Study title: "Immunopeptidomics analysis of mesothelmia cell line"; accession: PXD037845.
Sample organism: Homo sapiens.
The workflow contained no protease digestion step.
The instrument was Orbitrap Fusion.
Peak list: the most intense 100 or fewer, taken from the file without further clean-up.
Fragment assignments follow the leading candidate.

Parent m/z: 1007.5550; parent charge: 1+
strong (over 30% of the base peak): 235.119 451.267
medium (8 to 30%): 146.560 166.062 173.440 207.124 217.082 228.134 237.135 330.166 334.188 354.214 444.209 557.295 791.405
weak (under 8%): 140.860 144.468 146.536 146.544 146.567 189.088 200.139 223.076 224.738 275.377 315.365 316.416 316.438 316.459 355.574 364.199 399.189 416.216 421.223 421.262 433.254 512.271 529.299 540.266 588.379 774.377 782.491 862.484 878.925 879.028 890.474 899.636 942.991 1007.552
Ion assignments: 189.09 (a2); 217.08 (b2); 330.17 (b3); 334.19 (internal-PHV); 354.21 (y3); 416.22 (a4); 433.25 (y4-H2O); 444.21 (b4); 451.27 (y4); 529.30 (a5); 540.27 (b5-NH3); 557.30 (b5); 774.38 (b7-NH3); 791.41 (b7); 862.48 (a8); 890.47 (b8); 1007.55 (precursor)
Candidate sequences:
1. SELNIPHVV: 99%
Molecular formula: C45H74N12O14
Theoretical neutral mass: 1006.5447 Da
Mass error: +3.0 ppm
Intensity explained: 49%
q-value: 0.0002
Source protein: Calmodulin-regulated spectrin-associated protein 2 (CAMSAP2, Q08AD1)
Protein positions: 728-736
Protein's organism: Homo sapiens
Precursor neutral mass: 1006.548 Da
Order not fixed by the main ion series: S1-E2